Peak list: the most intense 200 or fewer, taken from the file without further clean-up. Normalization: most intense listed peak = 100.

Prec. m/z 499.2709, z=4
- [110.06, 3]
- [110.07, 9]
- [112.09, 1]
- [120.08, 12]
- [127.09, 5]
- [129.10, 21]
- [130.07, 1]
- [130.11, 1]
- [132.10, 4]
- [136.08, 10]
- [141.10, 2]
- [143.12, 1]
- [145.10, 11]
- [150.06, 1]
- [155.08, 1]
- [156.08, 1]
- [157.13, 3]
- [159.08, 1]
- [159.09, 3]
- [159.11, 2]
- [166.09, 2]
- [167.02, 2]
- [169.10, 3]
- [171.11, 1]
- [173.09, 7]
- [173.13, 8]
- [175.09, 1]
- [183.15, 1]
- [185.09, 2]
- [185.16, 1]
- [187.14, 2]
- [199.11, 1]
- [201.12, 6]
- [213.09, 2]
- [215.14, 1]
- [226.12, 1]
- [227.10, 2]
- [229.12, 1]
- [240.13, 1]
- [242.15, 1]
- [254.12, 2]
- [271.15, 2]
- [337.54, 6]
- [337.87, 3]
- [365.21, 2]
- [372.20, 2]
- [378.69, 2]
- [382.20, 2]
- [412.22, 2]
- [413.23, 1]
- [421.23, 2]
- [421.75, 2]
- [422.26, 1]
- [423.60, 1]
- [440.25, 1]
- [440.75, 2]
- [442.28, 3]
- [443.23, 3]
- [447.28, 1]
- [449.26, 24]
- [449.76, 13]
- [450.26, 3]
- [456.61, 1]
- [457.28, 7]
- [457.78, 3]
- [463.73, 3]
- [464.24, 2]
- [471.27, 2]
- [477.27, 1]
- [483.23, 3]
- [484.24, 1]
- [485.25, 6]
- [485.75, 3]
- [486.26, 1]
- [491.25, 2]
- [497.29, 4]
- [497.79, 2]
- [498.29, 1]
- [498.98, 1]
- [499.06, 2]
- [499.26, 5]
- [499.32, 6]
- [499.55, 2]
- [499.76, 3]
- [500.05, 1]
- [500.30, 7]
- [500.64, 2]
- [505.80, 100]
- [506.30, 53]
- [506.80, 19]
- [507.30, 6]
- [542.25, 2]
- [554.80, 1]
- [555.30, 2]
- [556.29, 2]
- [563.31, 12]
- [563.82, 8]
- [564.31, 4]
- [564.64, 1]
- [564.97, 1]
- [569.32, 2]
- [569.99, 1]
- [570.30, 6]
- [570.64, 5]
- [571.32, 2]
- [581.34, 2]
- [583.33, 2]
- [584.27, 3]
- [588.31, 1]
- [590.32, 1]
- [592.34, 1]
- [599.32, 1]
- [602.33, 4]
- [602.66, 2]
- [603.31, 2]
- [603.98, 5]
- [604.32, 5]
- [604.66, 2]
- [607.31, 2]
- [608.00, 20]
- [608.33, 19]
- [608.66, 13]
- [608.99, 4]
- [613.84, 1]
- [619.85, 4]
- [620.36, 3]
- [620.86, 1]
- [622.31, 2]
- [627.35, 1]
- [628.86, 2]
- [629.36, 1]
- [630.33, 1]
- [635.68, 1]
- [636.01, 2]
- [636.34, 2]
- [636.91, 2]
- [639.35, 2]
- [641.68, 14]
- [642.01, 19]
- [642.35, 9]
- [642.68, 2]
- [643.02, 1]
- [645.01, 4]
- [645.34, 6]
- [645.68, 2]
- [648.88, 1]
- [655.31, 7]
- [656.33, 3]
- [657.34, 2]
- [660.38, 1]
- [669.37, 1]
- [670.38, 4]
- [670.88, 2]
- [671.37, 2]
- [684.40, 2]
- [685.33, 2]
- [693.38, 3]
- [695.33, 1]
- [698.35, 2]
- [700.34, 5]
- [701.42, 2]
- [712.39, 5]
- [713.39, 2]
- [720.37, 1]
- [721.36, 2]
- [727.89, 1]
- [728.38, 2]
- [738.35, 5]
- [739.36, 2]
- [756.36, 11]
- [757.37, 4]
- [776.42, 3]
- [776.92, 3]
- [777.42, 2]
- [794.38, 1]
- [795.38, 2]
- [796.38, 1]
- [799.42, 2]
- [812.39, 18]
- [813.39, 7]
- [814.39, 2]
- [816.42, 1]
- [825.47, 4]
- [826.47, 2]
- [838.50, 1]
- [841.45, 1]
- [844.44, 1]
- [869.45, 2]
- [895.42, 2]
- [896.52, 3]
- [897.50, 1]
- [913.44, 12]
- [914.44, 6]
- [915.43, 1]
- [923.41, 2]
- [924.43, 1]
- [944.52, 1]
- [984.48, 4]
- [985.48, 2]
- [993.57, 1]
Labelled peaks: 132.10 is y1+ +L; 365.21 is y6++; 421.75 is y7++ +L; 457.28 is y8++ +A; 505.80 is y9++ +P; 337.54 is y9+++; 563.31 is y10++ +D; 619.85 is y11++ +L; 670.38 is y12++ +T; 727.89 is y13++ +D; 776.42 is y14++ +P; 569.99 is y15+++ +R; 608.00 is y16+++ +N; 641.68 is y17+++ +T; 173.09 is b2+ +AT; 655.31 is b6+; 756.36 is b7+ +T; 378.69 is b7++; 869.45 is b8+ +L; 984.48 is b9+ +D; 712.39 is y6-NH3+; 825.47 is y7-NH3+; 993.57 is y9-NH3+; 497.29 is y9-NH3++; 554.80 is y10-NH3++; 155.08 is b2-H2O+; 738.35 is b7-H2O+; 816.42 is b15-H2O++; 145.10 is a2+; 841.45 is a8+; 141.10 is PA-CO internal; 169.10 is PA internal; 185.09 is PD-CO internal; 187.14 is TL-CO internal; 201.12 is LD-CO internal; 213.09 is PD internal; 215.14 is TL internal; 229.12 is LD internal; 271.15 is NR internal; 372.20 is TNR internal; 413.23 is PALM internal; 483.23 is NRPD internal; 542.25 is PDTLD internal; 569.32 is PALMR internal; 112.09 is R-NH3 immonium; 337.87 is y9+++ isotope; 422.26 is y7++ isotope; 457.78 is y8++ isotope; 484.24 is NRPD internal isotope; 497.79 is y9-NH3++ isotope; 498.29 is y9-NH3++ 2nd isotope; 506.30 is y9++ isotope; 506.80 is y9++ 2nd isotope; 507.30 is y9++ 3rd isotope; 555.30 is y10-NH3++ isotope; 563.82 is y10++ isotope; 564.31 is y10++ 2nd isotope; 608.33 is y16+++ isotope; 608.66 is y16+++ 2nd isotope; 620.36 is y11++ isotope; 620.86 is y11++ 2nd isotope; 642.01 is y17+++ isotope; 642.35 is y17+++ 2nd isotope; 642.68 is y17+++ 3rd isotope; 670.88 is y12++ isotope; 713.39 is y6-NH3+ isotope; 739.36 is b7-H2O+ isotope; 757.37 is b7+ isotope; 776.92 is y14++ isotope; 777.42 is y14++ 2nd isotope; 826.47 is y7-NH3+ isotope; 985.48 is b9+ isotope
Top candidate: ATNRPDTLDPALMRPGRL (99%)
Modifications: none | Formula: C84H144N28O26S | Error: +0.9 ppm | Organism: Homo sapiens | Order not shown by the fragments: M13-R17

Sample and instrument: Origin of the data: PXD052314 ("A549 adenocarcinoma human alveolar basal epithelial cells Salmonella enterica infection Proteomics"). The study's record names Escherichia coli and Homo sapiens. The sample: strain: A549; material: cells. The peptides were analyzed without enzymatic digestion. Mass spectrometer Orbitrap Exploris 480, fragmentation HCD.